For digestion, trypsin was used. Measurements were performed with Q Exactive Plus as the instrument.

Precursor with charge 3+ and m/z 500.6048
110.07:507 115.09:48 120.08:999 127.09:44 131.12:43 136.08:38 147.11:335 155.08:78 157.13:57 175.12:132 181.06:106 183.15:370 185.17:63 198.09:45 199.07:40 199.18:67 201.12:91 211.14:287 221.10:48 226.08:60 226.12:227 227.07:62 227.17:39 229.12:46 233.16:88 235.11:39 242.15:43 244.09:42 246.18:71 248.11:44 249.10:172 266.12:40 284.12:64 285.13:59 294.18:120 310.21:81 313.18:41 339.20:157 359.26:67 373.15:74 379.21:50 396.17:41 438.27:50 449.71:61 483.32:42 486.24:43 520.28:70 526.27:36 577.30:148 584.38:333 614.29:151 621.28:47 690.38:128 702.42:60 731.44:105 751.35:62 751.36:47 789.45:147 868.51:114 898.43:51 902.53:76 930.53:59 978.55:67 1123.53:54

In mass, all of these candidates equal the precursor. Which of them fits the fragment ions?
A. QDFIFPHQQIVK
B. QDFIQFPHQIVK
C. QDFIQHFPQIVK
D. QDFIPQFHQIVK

C = QDFIQHFPQIVK. Looking at matched b and y ions, we get 4 for A, 5 for B, 7 for C and 4 for D.

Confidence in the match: near certain, 99%
Marked peaks:
110.07 Imm-H
120.08 Imm-F
147.11 y1
226.08 b2-H2O
226.12 internal-PQ
227.07 b2-NH3
242.15 internal-IQ
244.09 b2
246.18 y2
266.12 internal-QH
285.13 internal-HF
339.20 internal-PQI
359.26 y3
373.15 b3-H2O
379.21 internal-IQH
438.27 internal-PQIV
449.71 b7-H2O^2
486.24 b4-H2O
526.27 internal-FIQH
584.38 y5
614.29 b5-H2O
731.44 y6
751.35 b6-H2O
868.51 y7
1123.53 b9-H2O